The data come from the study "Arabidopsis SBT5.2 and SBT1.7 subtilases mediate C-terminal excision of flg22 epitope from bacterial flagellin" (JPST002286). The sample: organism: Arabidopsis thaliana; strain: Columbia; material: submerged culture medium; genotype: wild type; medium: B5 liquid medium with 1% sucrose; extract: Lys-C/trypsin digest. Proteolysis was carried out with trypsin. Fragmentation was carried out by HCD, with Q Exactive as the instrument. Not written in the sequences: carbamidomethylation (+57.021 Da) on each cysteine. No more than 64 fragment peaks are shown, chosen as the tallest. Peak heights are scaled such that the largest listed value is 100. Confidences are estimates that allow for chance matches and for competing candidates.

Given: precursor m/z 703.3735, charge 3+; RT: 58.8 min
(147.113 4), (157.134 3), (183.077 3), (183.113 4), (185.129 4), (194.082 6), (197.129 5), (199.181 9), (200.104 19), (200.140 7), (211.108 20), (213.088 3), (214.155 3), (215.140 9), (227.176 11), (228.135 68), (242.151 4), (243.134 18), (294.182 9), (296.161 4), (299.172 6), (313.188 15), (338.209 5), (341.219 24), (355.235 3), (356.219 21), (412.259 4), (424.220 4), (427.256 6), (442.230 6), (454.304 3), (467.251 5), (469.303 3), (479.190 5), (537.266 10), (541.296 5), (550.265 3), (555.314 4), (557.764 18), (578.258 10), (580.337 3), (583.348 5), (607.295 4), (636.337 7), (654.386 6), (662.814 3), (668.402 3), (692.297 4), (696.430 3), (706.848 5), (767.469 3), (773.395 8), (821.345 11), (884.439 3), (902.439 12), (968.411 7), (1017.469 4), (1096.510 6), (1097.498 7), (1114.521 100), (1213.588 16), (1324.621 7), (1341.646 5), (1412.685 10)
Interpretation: VQLLEIAQVPDEHVNEFK
Confidence: 0.99
Molecular formula: C95H150N24O30
Precursor error: +1.8 ppm
Explained intensity: 88%
Bonds covered: 15 of 17
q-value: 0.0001
Measured neutral mass: 2107.099 Da
Stretches of unproven order: V1-Q2, N15-E16
Explained peaks: {"147.11": "y1", "294.18": "y2", "537.27": "y4", "636.34": "y5", "773.40": "y6", "902.44": "y7", "1017.47": "y8", "1114.52": "y9", "557.76": "y9++", "1213.59": "y10", "607.30": "y10++", "1341.65": "y11", "1412.69": "y12", "706.85": "y12++", "228.14": "b2", "341.22": "b3", "454.30": "b4", "583.35": "b5", "696.43": "b6", "767.47": "b7", "1096.51": "y9-H2O", "1097.50": "y9-NH3", "1324.62": "y11-NH3", "662.81": "y11-NH3++", "211.11": "b2-NH3", "200.14": "a2", "157.13": "int IA-CO", "185.13": "int IA", "197.13": "int VP", "199.18": "int LL-CO", "200.10": "int AQ", "213.09": "int PD", "214.16": "int QL-CO", "215.14": "int LE-CO", "227.18": "int LL", "242.15": "int QL", "243.13": "int LE", "299.17": "int AQV", "313.19": "int IAQ", "338.21": "int LLE-H2O", "355.24": "int QLL", "356.22": "int LLE", "412.26": "int IAQV", "427.26": "int LEIA", "442.23": "int EIAQ", "469.30": "int LLEI", "479.19": "int PDEH", "578.26": "int PDEHV", "692.30": "int PDEHVN"}